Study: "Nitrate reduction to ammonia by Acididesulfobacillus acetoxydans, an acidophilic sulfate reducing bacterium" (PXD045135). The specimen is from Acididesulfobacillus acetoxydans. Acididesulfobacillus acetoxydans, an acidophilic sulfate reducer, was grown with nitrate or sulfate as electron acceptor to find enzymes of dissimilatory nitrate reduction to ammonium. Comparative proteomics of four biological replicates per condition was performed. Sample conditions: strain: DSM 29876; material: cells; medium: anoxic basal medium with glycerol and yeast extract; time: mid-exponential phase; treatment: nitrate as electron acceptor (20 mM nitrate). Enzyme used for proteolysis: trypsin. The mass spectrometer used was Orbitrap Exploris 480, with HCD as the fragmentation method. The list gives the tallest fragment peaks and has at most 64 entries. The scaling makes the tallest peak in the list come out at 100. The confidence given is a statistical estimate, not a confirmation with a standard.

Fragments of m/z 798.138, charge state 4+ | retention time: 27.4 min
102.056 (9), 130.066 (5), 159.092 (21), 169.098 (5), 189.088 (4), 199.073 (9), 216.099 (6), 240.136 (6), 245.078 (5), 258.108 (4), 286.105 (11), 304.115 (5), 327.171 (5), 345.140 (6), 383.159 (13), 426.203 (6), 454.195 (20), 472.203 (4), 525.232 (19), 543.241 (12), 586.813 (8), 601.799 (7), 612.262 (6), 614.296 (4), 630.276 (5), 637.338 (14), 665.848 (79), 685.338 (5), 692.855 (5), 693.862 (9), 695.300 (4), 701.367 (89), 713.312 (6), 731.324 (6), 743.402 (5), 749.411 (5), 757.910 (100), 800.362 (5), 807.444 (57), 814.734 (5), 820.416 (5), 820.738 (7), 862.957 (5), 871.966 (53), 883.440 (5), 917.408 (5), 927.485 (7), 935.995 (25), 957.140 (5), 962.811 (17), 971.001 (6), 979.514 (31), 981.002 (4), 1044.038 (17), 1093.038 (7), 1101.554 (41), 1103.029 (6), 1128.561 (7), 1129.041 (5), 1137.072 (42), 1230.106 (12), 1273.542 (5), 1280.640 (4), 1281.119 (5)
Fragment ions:
| m/z | ion |
|---|---|
| 586.813 | y11²⁺ |
| 637.338 | y12²⁺ |
| 665.848 | y13²⁺ |
| 701.367 | y14²⁺ |
| 757.910 | y15²⁺ |
| 807.444 | y16²⁺ |
| 871.966 | y17²⁺ |
| 935.995 | y18²⁺ |
| 979.514 | y19²⁺ |
| 1044.038 | y20²⁺ |
| 1101.554 | y21²⁺ |
| 1137.072 | y22²⁺ |
| 1230.106 | y23²⁺ |
| 1280.640 | y24²⁺ |
| 962.811 | y28³⁺ |
| 304.115 | b3 |
| 472.203 | b5 |
| 543.241 | b6 |
| 630.276 | b7 |
| 731.324 | b8 |
| 917.408 | b9 |
| 692.855 | y14-NH3²⁺ |
| 862.957 | y17-H2O²⁺ |
| 927.485 | y18-NH3²⁺ |
| 971.001 | y19-NH3²⁺ |
| 1093.038 | y21-NH3²⁺ |
| 1128.561 | y22-NH3²⁺ |
| 199.073 | b2-H2O |
| 286.105 | b3-H2O |
| 383.159 | b4-H2O |
| 454.195 | b5-H2O |
| 525.232 | b6-H2O |
| 612.262 | b7-H2O |
| 713.312 | b8-H2O |
| 102.056 | a1 |
| 189.088 | a2 |
| 169.098 | internal PA |
| 216.099 | internal SQ |
| 240.136 | internal PAA |
| 245.078 | internal DE |
| 258.108 | internal QE |
| 345.140 | internal ESQ |
| 614.296 | internal PAASTW |
| 159.092 | imm(W) |
Putative peptide: ESSPAASTWADESQEVLAGTGERELGGNGRK
Certainty: high, 99%
Molecular formula: C131H209N41O52; Theoretical neutral mass: 3188.4970 Da; Intensity explained: 88%; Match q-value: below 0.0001; Source protein: Uncharacterized protein (DEACI_1926, A0A8S0WFQ9); Protein positions: 96-126; Species: Acididesulfobacillus acetoxydans; Neutral mass: 3188.523 Da; Stretches of unproven order: E1-S3, P4-A5, G21-K31